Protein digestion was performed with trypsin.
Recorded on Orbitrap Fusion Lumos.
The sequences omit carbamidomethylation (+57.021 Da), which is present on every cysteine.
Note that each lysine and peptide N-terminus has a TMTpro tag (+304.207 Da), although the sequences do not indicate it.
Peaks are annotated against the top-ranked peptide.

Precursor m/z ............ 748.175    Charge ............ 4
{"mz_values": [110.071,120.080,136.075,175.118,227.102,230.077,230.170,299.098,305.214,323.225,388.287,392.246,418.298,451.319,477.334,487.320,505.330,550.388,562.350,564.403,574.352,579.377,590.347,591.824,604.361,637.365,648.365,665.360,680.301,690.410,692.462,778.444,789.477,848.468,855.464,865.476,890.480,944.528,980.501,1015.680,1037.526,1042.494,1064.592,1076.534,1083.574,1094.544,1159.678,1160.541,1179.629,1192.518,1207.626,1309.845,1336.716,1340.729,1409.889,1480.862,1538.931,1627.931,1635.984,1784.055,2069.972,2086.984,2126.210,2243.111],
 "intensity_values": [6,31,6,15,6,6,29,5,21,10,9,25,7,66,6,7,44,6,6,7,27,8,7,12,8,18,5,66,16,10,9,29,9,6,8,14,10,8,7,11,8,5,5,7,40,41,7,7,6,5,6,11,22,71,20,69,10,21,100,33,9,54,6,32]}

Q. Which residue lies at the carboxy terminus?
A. Residue: lysine (K).

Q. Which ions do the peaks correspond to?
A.
m/z 451.319: y1 +K
m/z 579.377: y2 +Q
m/z 692.462: y3 +L
m/z 1015.680: y6 +PLL
m/z 1409.889: y9 +THR
m/z 1538.931: y10 +E
m/z 1635.984: y11 +P
m/z 392.246: b1 +S
m/z 505.330: b2 +L
m/z 665.360: b3 +C
m/z 778.444: b4 +L
m/z 865.476: b5 +S
m/z 980.501: b6 +N(deam)
m/z 1037.526: b7 +G
m/z 1094.544: b8 +G
m/z 1207.626: b9 +I
m/z 562.350: y2-NH3
m/z 487.320: b2-H2O
m/z 1076.534: b8-H2O
m/z 477.334: a2
m/z 637.365: a3
m/z 1179.629: a9
m/z 227.102: int. PE
m/z 230.077: int. N(deam)GG
m/z 110.071: Imm-H
m/z 120.080: Imm-F
m/z 305.214: whole tag

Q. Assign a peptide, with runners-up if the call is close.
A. SLCLSN(deam)GGIFPETHRPLLLQK (confidence 99%)

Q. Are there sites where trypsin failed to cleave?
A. No site was missed.

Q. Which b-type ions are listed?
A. b1, b2, b3, b4, b5, b6, b7, b8 and b9.